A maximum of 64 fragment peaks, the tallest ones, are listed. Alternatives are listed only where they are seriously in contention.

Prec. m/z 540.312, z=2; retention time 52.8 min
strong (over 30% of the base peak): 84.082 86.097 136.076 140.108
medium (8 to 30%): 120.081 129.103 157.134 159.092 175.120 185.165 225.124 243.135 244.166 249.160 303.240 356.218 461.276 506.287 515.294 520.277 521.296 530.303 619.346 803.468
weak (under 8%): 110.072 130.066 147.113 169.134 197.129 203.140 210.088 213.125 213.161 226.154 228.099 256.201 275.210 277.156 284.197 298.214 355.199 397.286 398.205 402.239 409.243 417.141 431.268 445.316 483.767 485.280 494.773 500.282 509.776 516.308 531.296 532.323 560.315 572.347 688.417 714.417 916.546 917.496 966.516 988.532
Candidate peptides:
1. YLK[Propionyl]VFEPK [0.90]
Calculated monoisotopic mass: 1078.6063 Da; Explained intensity: 46%; Bonds covered: 6 of 7; Protein's organism: Homo sapiens; Residues whose order the peaks leave open: F5-E6
Ion assignments:
imm. K-NH3: 84.082
imm. L/I: 86.097
imm. F: 120.081
y1-H2O: 129.103
imm. Y: 136.076
y1: 147.113
y2-H2O: 226.154
y2: 244.166
a2: 249.160
b2: 277.156
y3-H2O: 355.199
y6^2: 402.239
internal K[Propionyl]VF: 431.268
b3: 461.276
y4: 520.277
y5: 619.346
y6: 803.468
y7: 916.546

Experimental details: Taxon: Homo sapiens. The sample: strain: U2OS; material: cells (histone gel bands from total extract). The proteins had been digested by trypsin. Precursors were fragmented using HCD; instrument: Q Exactive HF.